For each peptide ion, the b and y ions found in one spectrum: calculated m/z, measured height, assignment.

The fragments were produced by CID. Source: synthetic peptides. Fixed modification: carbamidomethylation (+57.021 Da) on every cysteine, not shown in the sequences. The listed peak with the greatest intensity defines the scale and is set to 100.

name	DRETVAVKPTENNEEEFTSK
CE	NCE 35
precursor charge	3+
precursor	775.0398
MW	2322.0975
#m/z,RelativeIntensity,annotation
712.812,100,y12 2+
899.495,99,b8
672.331,38,b6
1424.618,32,y12
921.429,20,b16 2+
1097.595,20,b10
482.261,13,y4
740.346,13,y6
601.294,12,b5
1226.638,12,b11
983.432,11,y8
611.304,9,y5
856.908,9,b15 2+
335.193,7,y3
869.389,7,y7
994.963,7,b17 2+
1045.487,7,b18 2+
1327.565,7,y11
1026.492,6,y18 2+
498.777,5,b9 2+
727.865,5,b13 2+
792.387,5,b14 2+
613.822,4,b11 2+
826.394,4,y14 2+
961.971,4,y17 2+
1089.003,4,b19 2+
234.145,2,y2
401.178,2,b3
502.226,2,b4
670.844,2,b12 2+
861.913,2,y15 2+
911.447,2,y16 2+
272.135,1,b2
336.669,1,b6 2+
664.286,1,y11 2+

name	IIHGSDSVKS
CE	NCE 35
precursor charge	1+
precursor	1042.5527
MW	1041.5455
#m/z,RelativeIntensity,annotation
937.510,100,b9
809.415,99,b8
816.385,56,y8
623.315,34,b6
679.326,22,y7
710.347,22,b7
364.234,6,b3
508.288,5,b5
421.256,4,b4
622.304,4,y6
929.469,2,y9

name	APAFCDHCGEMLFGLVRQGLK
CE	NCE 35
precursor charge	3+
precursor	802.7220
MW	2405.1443
#m/z,RelativeIntensity,annotation
1084.016,100,y18 2+
872.953,94,y15 2+
1010.482,78,y17 2+
1119.534,75,y19 2+
1130.704,61,y10
870.552,51,y8
930.466,44,y16 2+
1017.620,40,y9
700.446,23,y6
1073.985,23,b19 2+
638.731,22,b11 2+
601.378,21,y5
662.260,19,b6
724.408,19,y13 2+
509.314,17,y9 2+
631.376,16,y11 2+
981.445,14,b17 2+
695.273,13,b12 2+
959.350,13,b8
573.211,12,b10 2+
813.531,9,y7
853.860,9,b15 2+
565.856,8,y10 2+
1045.474,6,b18 2+
1145.414,6,b10
1389.538,6,b12
387.203,5,b4
435.780,5,y8 2+
547.233,5,b5
768.807,5,b13 2+
1261.745,5,y11
1276.454,5,b11
317.218,4,y3
445.277,4,y4
903.394,4,b16 2+
1168.061,4,y20 2+
1390.787,4,y12
240.134,3,b3
407.269,3,y7 2+
508.689,3,b9 2+
1016.371,3,b9
1447.809,3,y13
350.727,1,y6 2+
400.163,1,b7 2+
480.179,1,b8 2+

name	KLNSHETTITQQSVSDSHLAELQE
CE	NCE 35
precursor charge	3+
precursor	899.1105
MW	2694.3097
#m/z,RelativeIntensity,annotation
1154.064,100,b21 2+
1210.606,99,b22 2+
1089.543,53,b20 2+
1128.517,31,y10
784.407,30,b14 2+
691.357,19,b12 2+
785.871,14,y14 2+
734.873,12,b13 2+
885.437,11,b16 2+
1274.635,11,b23 2+
827.923,8,b15 2+
627.328,7,b11 2+
836.395,7,y15 2+
839.426,7,y7
997.482,7,b18 2+
1058.506,7,y19 2+
389.203,5,y3
518.246,5,y4
721.842,5,y13 2+
926.458,5,y8
1024.542,5,b9
276.119,4,y2
709.363,4,b6
911.458,4,b8
1041.485,4,y9
1054.024,4,b19 2+
1227.585,4,y11
1253.648,4,b11
1314.617,4,y12
1442.676,4,y13
512.775,3,b9 2+
563.299,3,b10 2+
589.283,3,y5
810.410,3,b7
928.953,3,b17 2+
1125.590,3,b10
1127.035,3,y20 2+
1170.551,3,y21 2+
614.296,1,y11 2+
702.367,1,y6
943.461,1,y17 2+
993.984,1,y18 2+

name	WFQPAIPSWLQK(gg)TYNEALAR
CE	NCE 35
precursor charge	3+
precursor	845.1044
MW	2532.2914
#m/z,RelativeIntensity,annotation
895.963,100,y14 2+
743.388,37,b6
462.214,34,b3
952.505,15,y15 2+
334.155,14,b2
937.474,13,y8
1100.579,13,y18 2+
987.997,12,b15 2+
673.363,11,y6
1174.113,11,y19 2+
836.426,10,y7
590.309,7,y9 2+
803.920,7,y12 2+
710.881,5,y11 2+
1179.612,5,y9
430.277,4,y4
559.266,4,b4
359.240,3,y3
630.303,3,b5
654.339,3,y10 2+
1307.670,3,y10
246.156,2,y2
798.920,2,b12 2+
930.975,2,b14 2+
1144.579,2,b18 2+
1790.918,2,y14
469.241,1,y8 2+
927.472,1,b8
1113.552,1,b9
1226.636,1,b10
1420.754,1,y11